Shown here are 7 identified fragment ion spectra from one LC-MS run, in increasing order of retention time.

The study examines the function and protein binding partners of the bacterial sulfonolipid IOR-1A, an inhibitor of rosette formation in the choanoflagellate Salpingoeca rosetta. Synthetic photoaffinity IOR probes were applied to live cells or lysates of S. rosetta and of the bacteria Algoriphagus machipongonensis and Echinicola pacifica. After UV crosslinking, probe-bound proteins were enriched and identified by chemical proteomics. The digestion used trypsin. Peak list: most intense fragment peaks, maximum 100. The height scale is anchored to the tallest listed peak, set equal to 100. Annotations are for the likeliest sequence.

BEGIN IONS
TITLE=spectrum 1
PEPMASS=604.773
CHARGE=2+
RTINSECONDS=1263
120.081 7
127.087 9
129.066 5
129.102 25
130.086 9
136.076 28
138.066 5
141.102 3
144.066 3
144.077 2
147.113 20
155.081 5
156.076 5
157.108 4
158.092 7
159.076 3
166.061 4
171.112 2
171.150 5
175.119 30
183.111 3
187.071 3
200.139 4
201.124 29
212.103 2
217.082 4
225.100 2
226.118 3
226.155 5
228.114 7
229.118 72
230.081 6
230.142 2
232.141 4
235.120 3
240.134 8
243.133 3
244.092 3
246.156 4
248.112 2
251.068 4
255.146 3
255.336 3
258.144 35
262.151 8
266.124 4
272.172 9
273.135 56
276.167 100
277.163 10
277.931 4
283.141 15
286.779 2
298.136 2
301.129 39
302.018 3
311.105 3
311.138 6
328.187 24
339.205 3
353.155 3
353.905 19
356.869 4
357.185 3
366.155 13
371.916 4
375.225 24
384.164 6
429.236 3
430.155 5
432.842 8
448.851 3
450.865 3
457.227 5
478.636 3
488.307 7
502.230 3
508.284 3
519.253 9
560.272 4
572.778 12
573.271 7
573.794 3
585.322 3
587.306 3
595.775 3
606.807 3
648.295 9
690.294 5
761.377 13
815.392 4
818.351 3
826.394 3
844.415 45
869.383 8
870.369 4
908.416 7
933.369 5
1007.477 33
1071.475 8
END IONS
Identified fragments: imm(Y) at 136.076, y1-H2O at 157.108, y1-NH3 at 158.092, y1 at 175.119, a2 at 273.135, y2 at 276.167, b2 at 301.129, b3-CH4SO at 384.164, b3-H2O at 430.155, y4-NH3 at 502.230, y4 at 519.253, y5 at 648.295, b5 at 690.294, y6 at 761.377, b6 at 818.351, y7-CH4SO at 844.415, b7-CH4SO at 869.383, y7 at 908.416, b7 at 933.369, y8-CH4SO at 1007.477, y8 at 1071.475
Rank 1: HYM[Oxidation]IEQDTR - near certain, 99%
Modifications: oxidation on M3; Explained intensity: 43%; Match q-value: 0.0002

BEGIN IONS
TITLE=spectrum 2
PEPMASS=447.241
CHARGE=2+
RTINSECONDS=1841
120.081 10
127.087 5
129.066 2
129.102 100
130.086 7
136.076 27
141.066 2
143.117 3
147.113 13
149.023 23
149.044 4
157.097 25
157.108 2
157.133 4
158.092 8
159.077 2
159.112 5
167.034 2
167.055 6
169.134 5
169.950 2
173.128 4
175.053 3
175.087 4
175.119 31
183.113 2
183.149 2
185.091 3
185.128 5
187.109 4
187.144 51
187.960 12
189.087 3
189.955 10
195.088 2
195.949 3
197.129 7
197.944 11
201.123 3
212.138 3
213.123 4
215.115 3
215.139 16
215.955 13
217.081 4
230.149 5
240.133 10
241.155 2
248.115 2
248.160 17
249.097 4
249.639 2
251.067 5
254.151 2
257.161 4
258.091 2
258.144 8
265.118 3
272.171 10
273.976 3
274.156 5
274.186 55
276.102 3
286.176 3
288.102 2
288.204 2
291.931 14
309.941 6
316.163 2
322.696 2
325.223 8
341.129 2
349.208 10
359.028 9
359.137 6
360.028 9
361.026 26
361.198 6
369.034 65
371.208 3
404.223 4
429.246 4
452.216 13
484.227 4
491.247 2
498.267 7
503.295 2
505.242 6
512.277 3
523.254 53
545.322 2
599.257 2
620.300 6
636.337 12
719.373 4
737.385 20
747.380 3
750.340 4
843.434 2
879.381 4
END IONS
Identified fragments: a2 at 129.102, y1-NH3 at 130.086, y1 at 147.113, b2 at 157.097, a3 at 230.149, b3-H2O at 240.133, y2 at 248.160, internal-ACT-H2O at 258.091, b3 at 258.144, internal-ACT at 276.102, internal-TIA at 286.176, y3 at 349.208, y4 at 452.216, y5-H2O at 505.242, y5 at 523.254, y6 at 636.337, y7-H2O at 719.373, y7 at 737.385
Rank 1: GVTIACTTK - very likely, 90%

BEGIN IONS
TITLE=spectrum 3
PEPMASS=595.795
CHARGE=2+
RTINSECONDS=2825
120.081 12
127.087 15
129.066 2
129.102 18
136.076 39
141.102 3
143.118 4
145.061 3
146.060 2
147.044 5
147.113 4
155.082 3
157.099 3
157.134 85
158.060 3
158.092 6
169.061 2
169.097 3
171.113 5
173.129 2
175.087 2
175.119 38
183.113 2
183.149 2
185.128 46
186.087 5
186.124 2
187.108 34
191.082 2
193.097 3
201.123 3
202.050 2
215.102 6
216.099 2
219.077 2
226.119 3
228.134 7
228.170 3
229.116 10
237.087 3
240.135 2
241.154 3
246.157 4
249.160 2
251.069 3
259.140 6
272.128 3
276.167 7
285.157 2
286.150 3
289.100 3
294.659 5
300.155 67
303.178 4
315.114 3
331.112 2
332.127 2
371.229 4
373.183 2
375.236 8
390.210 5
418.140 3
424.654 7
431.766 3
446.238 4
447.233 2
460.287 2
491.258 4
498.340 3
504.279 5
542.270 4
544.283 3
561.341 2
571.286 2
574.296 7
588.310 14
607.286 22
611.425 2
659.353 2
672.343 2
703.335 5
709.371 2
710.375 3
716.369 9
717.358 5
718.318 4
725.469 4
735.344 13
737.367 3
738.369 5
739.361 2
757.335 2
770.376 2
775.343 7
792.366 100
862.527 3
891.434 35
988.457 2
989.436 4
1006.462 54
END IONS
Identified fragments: internal-VG-CO at 129.102, internal-VG at 157.099, a2 at 157.134, y1-NH3 at 158.092, internal-VT-CO at 173.129, y1 at 175.119, internal-VT-H2O at 183.113, b2 at 185.128, internal-GQ at 186.087, internal-DV-CO at 187.108, internal-VT at 201.123, internal-DV at 215.102, internal-LD at 229.116, y2-NH3 at 259.140, y2 at 276.167, internal-VGQ at 285.157, b3 at 300.155, internal-CEV at 332.127, y3 at 375.236, internal-GQCE at 418.140, y4 at 504.279, y5 at 607.286, y6-NH3 at 718.318, y6 at 735.344, y7-NH3 at 775.343, y7 at 792.366, y8 at 891.434, y9-H2O at 988.457, y9-NH3 at 989.436, y9 at 1006.462
Rank 1: ALDVGQCEVTR - very likely, 90%

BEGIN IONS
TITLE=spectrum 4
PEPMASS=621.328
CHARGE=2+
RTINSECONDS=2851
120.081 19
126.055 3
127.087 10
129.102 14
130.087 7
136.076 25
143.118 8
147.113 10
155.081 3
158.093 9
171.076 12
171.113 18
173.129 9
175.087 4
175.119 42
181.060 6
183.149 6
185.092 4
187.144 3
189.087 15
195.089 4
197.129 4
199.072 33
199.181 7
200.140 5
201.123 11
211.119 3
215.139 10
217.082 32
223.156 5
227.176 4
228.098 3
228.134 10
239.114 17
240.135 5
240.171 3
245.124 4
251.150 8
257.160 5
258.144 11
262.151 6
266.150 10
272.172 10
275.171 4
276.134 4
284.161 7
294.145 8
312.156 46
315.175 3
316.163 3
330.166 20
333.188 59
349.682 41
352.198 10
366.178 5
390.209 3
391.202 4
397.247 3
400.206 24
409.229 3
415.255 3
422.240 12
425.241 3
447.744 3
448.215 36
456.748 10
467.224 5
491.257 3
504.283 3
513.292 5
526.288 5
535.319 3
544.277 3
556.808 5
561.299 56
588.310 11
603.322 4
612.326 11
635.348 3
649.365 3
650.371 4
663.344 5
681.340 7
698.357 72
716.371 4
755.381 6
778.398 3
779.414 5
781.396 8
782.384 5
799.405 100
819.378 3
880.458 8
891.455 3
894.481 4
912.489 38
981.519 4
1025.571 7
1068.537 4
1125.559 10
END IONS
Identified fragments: y1-NH3 at 158.093, internal-SL-CO at 173.129, y1 at 175.119, internal-LT-CO at 187.144, a2 at 189.087, internal-LT-H2O at 197.129, b2-H2O at 199.072, internal-LL-CO at 199.181, internal-SL at 201.123, internal-TH-CO at 211.119, internal-LT at 215.139, b2 at 217.082, internal-HL-CO at 223.156, internal-LL at 227.176, internal-TH at 239.114, y2-NH3 at 245.124, internal-HL at 251.150, y2 at 262.151, b3-H2O at 312.156, y3-H2O at 315.175, y3-NH3 at 316.163, b3 at 330.166, y3 at 333.188, y6^2+ at 349.682, internal-LTH at 352.198, internal-HLD at 366.178, y7-H2O^2+ at 391.202, y7^2+ at 400.206, internal-SLLT at 415.255, b4-H2O at 425.241, y8-H2O^2+ at 447.744, y4 at 448.215, y8^2+ at 456.748, internal-THLD at 467.224, y9-H2O^2+ at 504.283, y9^2+ at 513.292, b5-H2O at 526.288, y5-NH3 at 544.277, y10^2+ at 556.808, y5 at 561.299, precursor-H2O^2+ at 612.326, b6-H2O at 663.344, y6 at 698.357, y7-H2O at 781.396, y7-NH3 at 782.384, y7 at 799.405, b8-H2O at 891.455, y8-H2O at 894.481, y8 at 912.489, y9 at 1025.571
Rank 1: ESLLTHLDASR - near certain, 99%
Modifications: none; Explained intensity: 70%; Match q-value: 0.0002

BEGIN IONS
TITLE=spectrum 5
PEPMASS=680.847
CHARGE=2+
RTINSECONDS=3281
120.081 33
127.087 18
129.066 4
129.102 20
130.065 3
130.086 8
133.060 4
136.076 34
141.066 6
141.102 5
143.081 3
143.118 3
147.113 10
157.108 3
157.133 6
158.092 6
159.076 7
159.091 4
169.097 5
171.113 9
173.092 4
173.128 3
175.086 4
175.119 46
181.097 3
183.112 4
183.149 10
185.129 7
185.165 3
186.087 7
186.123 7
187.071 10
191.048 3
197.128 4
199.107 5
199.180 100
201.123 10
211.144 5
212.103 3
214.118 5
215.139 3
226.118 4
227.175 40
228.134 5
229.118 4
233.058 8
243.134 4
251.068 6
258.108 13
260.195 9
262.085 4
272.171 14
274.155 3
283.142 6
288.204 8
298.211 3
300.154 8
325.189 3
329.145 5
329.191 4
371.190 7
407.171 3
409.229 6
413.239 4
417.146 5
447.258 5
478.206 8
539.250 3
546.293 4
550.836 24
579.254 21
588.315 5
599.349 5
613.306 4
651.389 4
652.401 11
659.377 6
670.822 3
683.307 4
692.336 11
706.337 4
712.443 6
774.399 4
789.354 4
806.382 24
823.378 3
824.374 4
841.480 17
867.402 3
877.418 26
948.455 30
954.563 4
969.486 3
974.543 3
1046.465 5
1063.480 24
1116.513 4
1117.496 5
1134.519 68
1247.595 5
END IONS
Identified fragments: internal-AA at 143.081, y1-H2O at 157.108, internal-IA-CO at 157.133, y1-NH3 at 158.092, internal-AD-CO at 159.076, internal-TA at 173.092, y1 at 175.119, internal-IA at 185.129, internal-AN at 186.087, internal-AD at 187.071, internal-LT-H2O at 197.128, a2 at 199.180, internal-LT at 215.139, b2 at 227.175, internal-NL at 228.134, internal-CE at 233.058, internal-ADA at 258.108, b3 at 298.211, internal-IAD at 300.154, internal-ADAA at 329.145, internal-IADA at 371.190, y3 at 407.171, b4 at 413.239, y4 at 478.206, y5 at 579.254, y6 at 692.336, y7-NH3 at 789.354, y7 at 806.382, y8 at 877.418, y9 at 948.455, y10 at 1063.480, y11-H2O at 1116.513, y11-NH3 at 1117.496, y11 at 1134.519, y12 at 1247.595
Rank 1: IIADAANLTACER - very likely, 90%

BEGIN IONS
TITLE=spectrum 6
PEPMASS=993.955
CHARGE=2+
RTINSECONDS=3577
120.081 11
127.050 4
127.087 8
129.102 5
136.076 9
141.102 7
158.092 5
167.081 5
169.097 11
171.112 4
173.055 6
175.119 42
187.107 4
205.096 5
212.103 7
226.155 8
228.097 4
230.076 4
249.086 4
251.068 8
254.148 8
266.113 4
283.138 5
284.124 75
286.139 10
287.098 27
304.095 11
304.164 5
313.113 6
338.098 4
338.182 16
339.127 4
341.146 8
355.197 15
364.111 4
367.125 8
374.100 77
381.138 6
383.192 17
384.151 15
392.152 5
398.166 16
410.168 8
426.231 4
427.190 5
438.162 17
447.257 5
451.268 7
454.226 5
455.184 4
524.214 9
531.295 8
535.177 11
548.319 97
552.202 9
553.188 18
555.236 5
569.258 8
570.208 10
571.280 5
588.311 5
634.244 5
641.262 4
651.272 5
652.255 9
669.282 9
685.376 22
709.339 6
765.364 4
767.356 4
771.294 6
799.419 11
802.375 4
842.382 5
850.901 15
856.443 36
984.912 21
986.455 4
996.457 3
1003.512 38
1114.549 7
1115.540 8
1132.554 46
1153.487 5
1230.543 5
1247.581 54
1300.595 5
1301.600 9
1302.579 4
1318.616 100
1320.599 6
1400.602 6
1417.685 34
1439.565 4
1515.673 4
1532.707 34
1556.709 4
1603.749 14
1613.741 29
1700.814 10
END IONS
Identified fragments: imm(F) at 120.081, imm(Y) at 136.076, internal-PA-CO at 141.102, y1-NH3 at 158.092, internal-PA at 169.097, internal-VA at 171.112, b2 at 173.055, y1 at 175.119, internal-FG at 205.096, internal-NP at 212.103, internal-DN at 230.076, internal-NPA at 283.138, internal-PAD at 284.124, internal-ADV at 286.139, b3 at 287.098, y2 at 338.182, b4-NH3 at 367.125, internal-PADV at 383.192, b4 at 384.151, internal-DNPA at 398.166, a5 at 427.190, b5-NH3 at 438.162, y3 at 451.268, internal-PADVA at 454.226, b5 at 455.184, y4-NH3 at 531.295, y4 at 548.319, b6-H2O at 552.202, b6-NH3 at 553.188, internal-PADVAD at 569.258, b6 at 570.208, b7-H2O at 651.272, b7-NH3 at 652.255, b7 at 669.282, y5 at 685.376, y12^2+ at 709.339, y6 at 799.419, y14^2+ at 802.375, y15-NH3^2+ at 842.382, y15^2+ at 850.901, y7 at 856.443, y8 at 1003.512, y9-H2O at 1114.549, y9 at 1132.554, y10-NH3 at 1230.543, y10 at 1247.581, y11-H2O at 1300.595, y11-NH3 at 1301.600, y11 at 1318.616, y12 at 1417.685, y13-NH3 at 1515.673, y13 at 1532.707, y14 at 1603.749, y15 at 1700.814
Rank 1: GDNPADVADEFGNHPLYR - near certain, 99%
Modifications: none; Explained intensity: 72%; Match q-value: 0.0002

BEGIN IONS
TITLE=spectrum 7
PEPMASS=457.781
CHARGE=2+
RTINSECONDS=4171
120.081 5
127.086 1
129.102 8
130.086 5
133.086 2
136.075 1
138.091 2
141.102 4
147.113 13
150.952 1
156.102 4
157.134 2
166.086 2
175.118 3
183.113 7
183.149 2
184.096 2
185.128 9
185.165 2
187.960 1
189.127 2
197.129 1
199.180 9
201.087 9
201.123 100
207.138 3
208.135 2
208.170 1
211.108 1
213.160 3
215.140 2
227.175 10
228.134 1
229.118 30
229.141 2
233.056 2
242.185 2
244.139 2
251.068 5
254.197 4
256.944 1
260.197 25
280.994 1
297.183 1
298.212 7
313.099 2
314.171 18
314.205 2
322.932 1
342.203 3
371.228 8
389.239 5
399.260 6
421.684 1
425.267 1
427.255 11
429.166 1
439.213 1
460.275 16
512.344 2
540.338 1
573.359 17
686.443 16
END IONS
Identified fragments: y1-H2O at 129.102, y1-NH3 at 130.086, y1 at 147.113, internal-LA-CO at 157.134, internal-LA at 185.128, internal-LL-CO at 199.180, internal-AE at 201.087, a2 at 201.123, b2-H2O at 211.108, internal-LL at 227.175, b2 at 229.118, y2-H2O at 242.185, y2 at 260.197, internal-LLA at 298.212, internal-LAE at 314.171, a3 at 314.205, b3 at 342.203, y3-H2O at 371.228, y3 at 389.239, internal-LLAE at 427.255, y4 at 460.275, y5 at 573.359, y6 at 686.443
Rank 1: DLLLAEIK - near certain, 99%
Modifications: none; Explained intensity: 78%; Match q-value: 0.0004